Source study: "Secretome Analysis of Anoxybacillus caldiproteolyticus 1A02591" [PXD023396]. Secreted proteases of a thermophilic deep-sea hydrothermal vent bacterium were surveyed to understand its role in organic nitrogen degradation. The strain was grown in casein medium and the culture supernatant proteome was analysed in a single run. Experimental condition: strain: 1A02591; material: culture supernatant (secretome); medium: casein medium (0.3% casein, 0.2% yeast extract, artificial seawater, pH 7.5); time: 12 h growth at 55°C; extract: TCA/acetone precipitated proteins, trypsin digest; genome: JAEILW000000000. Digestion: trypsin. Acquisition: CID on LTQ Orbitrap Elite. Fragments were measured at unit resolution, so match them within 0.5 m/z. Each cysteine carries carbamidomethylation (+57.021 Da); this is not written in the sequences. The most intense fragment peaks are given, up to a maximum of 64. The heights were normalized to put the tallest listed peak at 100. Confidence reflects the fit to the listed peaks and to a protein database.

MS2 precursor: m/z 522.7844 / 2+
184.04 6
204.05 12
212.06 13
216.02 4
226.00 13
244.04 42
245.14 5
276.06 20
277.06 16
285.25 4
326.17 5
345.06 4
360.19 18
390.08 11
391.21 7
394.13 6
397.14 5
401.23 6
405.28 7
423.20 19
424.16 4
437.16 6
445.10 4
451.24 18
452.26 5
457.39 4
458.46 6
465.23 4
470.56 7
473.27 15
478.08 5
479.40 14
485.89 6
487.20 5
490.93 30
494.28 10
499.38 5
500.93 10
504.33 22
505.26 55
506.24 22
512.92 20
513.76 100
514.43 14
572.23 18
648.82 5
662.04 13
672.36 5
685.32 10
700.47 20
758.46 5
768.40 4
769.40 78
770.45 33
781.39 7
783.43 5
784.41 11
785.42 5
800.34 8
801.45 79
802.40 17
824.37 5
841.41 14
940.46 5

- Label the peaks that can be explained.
  204.05 y2, 216.02 a2, 226.00 b2-H2O, 244.04 b2, 285.25 y3-H2O, 345.06 b3, 360.19 y4, 401.23 y8^2, 445.10 a4, 473.27 y5, 513.76 p-H2O^2, 572.23 b5, 685.32 b6, 700.47 y7, 783.43 y8-H2O, 784.41 y8-NH3, 785.42 y8-NH3 M+1, 801.45 y8, 802.40 y8 M+1, 824.37 b8-NH3, 841.41 b8

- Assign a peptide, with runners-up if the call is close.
  NETQVIGVGK (confidence 0.90)

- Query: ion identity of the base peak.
  The ion p-H2O^2 gives the peak at m/z 513.76; it corresponds to the whole peptide after loss of water.

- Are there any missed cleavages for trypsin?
  Missed cleavages: none.

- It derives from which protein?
  Putative thioesterase (HNR31_001957, A0A7W0C0E4), residues 102 to 111.

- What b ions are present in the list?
  b2, b3, b5, b6 and b8.